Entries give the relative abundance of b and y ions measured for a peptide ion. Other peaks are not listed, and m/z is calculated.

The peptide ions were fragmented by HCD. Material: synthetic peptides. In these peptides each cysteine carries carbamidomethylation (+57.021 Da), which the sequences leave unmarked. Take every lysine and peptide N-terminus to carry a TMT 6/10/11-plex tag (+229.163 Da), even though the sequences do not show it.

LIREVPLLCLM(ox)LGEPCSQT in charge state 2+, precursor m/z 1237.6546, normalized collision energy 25
335.156 1 y3
343.254 3 b1
456.338 2 b2
592.240 100 y5
721.282 4 y6
741.482 5 b4
778.304 10 y7
792.464 3 b11^2
840.550 37 b5
849.006 6 b12^2
891.388 11 y8
942.038 26 b14^2
990.565 3 b15^2
1038.423 5 y9
1050.687 12 b7
1070.580 16 b16^2
1114.096 10 b17^2
1151.507 5 y10
1163.771 26 b8
1178.125 53 b18^2
1311.538 9 y11
1323.802 7 b9
1424.622 4 y12
1436.886 9 b10
1583.922 8 b11
1634.759 12 y14
1697.005 9 b12
1754.027 3 b13
1883.070 27 b14

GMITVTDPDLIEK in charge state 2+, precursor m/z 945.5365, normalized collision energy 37
287.192 26 b1
376.276 78 y1
418.232 74 b2
505.318 45 y2
531.316 51 b3
618.402 20 y3
632.364 61 b4
731.486 41 y4
832.480 13 b6
846.513 5 y5
943.566 100 y6
947.507 85 b7
1058.593 8 y7
1159.587 28 b9
1258.709 6 y9
1272.671 5 b10
1359.757 6 y10
1385.755 3 b11
1472.841 2 y11
1514.797 2 b12

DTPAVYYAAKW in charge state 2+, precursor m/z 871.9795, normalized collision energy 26
345.197 31 b1
446.245 48 b2
562.355 18 y2
614.335 11 b4
633.392 12 y3
704.429 15 y4
713.403 34 b5
769.935 100 b10^2
867.493 22 y5
876.466 25 b6
1030.556 44 y6
1039.530 12 b7
1110.567 12 b8
1129.624 12 y7
1181.604 11 b9
1200.661 6 y8
1297.714 61 y9
1398.762 26 y10

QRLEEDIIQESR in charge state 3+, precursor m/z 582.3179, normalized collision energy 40
175.119 18 y1
257.669 8 b2^2
262.151 43 y2
358.229 5 b1
378.732 7 b4^2
391.194 6 y3
443.253 6 b5^2
500.767 100 b6^2
519.252 18 y4
557.309 22 b7^2
613.851 12 b8^2
632.336 20 y5
677.880 8 b9^2
694.362 1 y11^2
742.401 4 b10^2
745.420 20 y6
756.457 1 b4
785.917 4 b11^2
860.447 8 y7
885.499 1 b5
989.490 6 y8
1000.526 18 b6
1113.610 7 b7
1118.532 4 y9
1226.694 3 b8
1231.616 4 y10

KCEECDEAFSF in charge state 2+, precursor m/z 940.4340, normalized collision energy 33
166.086 5 y1
253.118 10 y2
400.187 1 y3
583.291 6 b5^2
587.428 5 b1
640.804 85 b6^2
705.326 100 b7^2
740.844 100 b8^2
814.378 29 b9^2
857.894 12 b10^2
876.501 2 b3
1005.544 3 b4
1280.602 6 b6
1409.644 4 b7
1480.681 3 b8

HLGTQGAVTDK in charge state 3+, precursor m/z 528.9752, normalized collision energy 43
184.118 3 b1^2
240.660 7 b2^2
269.171 23 b3^2
319.695 16 b4^2
367.229 96 b1
376.276 100 y1
383.724 18 b5^2
412.235 44 b6^2
447.753 3 b7^2
480.313 32 b2
491.303 53 y2
537.335 32 b3
592.350 84 y3
638.382 21 b4
691.419 22 y4
762.456 4 y5
766.441 6 b5
819.477 10 y6
823.462 11 b6
894.500 5 b7

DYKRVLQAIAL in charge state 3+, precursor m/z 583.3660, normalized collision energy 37
132.102 70 y1
203.139 81 y2
345.197 24 b1
433.263 5 b3^2
511.313 11 b4^2
560.848 3 b5^2
617.390 11 b6^2
681.419 62 b7^2
702.450 11 y10^2
716.937 100 b8^2
773.479 46 b9^2
808.998 19 b10^2

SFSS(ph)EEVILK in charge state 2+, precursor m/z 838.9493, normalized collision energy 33
317.202 37 b1
376.276 100 y1
464.271 37 b2
489.360 70 y2
551.303 27 b3
602.444 55 y3
701.512 33 y4
847.344 6 b5
976.386 14 b6
1075.455 15 b7
1188.539 10 b8

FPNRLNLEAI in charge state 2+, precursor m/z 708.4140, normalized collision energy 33
132.102 9 y1
203.139 15 y2
332.182 2 y3
377.239 76 b1
429.263 3 b5^2
486.285 12 b6^2
542.827 11 b7^2
588.334 4 b3
607.348 100 b8^2
642.867 65 b9^2
744.435 2 b4
828.494 2 y7
971.562 2 b6
1039.589 61 y9
1213.689 5 b8
1284.726 1 b9

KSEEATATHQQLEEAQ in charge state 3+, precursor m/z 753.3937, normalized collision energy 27
147.076 100 y1
218.114 55 y2
347.156 17 y3
402.255 10 b3^2
466.776 17 b4^2
476.199 17 y4
502.295 10 b5^2
552.819 14 b6^2
588.337 21 b7^2
589.283 17 y5
628.299 3 y11^2
638.861 41 b8^2
707.391 52 b9^2
717.341 10 y6
771.420 48 b10^2
835.449 38 b11^2
845.400 7 y7
891.991 24 b12^2
956.512 21 b13^2
982.459 3 y8
1021.034 21 b14^2
1056.552 24 b15^2

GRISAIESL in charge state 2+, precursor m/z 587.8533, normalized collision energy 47
132.102 100 y1
219.134 62 y2
287.192 10 b1
322.208 62 b4^2
357.727 69 b5^2
414.269 34 b6^2
443.293 22 b2
478.790 50 b7^2
643.409 38 b4
714.446 57 b5
827.530 16 b6

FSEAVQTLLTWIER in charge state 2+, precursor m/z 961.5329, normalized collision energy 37
175.119 100 y1
304.162 15 y2
377.239 49 b1
464.271 25 b2
593.313 55 b3
603.325 16 y4
664.350 62 b4
704.373 12 y5
763.419 59 b5
817.457 20 y6
891.477 30 b6
992.525 29 b7
1031.588 21 y8
1105.609 16 b8
1159.647 20 y9
1218.693 11 b9
1258.715 11 y10
1319.741 13 b10
1329.753 25 y11
1458.795 16 y12
1545.827 30 y13
1747.947 10 b13